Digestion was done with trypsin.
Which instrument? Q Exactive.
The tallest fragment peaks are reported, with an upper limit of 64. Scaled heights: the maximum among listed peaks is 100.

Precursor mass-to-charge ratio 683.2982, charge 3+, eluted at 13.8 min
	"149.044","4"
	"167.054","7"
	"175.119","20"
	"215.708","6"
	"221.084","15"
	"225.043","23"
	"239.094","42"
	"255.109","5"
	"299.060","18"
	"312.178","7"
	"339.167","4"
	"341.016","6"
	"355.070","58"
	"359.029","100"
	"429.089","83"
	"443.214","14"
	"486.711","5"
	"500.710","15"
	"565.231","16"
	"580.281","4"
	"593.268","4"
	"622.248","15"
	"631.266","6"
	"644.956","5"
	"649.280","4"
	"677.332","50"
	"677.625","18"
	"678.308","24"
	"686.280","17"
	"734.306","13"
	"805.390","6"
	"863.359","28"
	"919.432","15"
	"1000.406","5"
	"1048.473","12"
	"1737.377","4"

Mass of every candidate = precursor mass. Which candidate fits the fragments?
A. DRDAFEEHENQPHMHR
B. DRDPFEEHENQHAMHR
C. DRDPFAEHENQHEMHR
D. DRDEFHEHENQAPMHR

A. Count the b and y ions that match: 17 for A, 3 for B, 3 for C and 3 for D.

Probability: 0.99
Peak annotations: 175.12 y1, 312.18 y2, 443.21 y3, 580.28 y4, 677.33 y5, 339.17 y5++, 805.39 y6, 919.43 y7, 1048.47 y8, 593.27 y9++, 644.96 y15+++, 734.31 b6, 863.36 b7, 1000.41 b8, 500.71 b8++, 565.23 b9++, 622.25 b10++, 686.28 b11++, 649.28 y10-NH3++, 255.11 b2-NH3, 677.63 prec-NH3+++